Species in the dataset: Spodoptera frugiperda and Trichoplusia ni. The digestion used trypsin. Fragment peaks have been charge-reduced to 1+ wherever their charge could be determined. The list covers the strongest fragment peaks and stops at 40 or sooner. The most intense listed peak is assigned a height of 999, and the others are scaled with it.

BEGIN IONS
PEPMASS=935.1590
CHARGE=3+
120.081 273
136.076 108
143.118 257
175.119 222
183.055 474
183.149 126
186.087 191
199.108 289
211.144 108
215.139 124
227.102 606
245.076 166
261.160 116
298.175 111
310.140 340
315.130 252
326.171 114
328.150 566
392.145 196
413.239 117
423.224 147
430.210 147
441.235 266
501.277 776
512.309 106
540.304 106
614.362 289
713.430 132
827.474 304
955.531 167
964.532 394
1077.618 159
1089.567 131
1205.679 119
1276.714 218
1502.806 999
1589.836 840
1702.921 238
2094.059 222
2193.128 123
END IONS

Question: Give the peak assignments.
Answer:
120.081	imm(F)
143.118	a2
175.119	y1
183.149	int. IP-CO
199.108	int. PT
211.144	int. IP
215.139	int. TL
227.102	int. PE
245.076	int. DE
261.160	int. FI
298.175	int. ISP
310.140	int. PET-H2O
328.150	int. PET
392.145	int. DEF
441.235	int. IPET
501.277	y4
540.304	int. PETLV
614.362	y5
713.430	y6
827.474	y7
964.532	y8
1077.618	y9
1205.679	y10
1276.714	y11
1502.806	y13
1589.836	y14
1702.921	y15
2094.059	y18
2193.128	y19

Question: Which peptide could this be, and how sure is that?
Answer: GIPETLVDEFISPEAQLHNVLPTQR
Estimated probability: 99%

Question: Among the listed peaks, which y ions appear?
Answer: y1, y4, y5, y6, y7, y8, y9, y10, y11, y13, y14, y15, y18 and y19.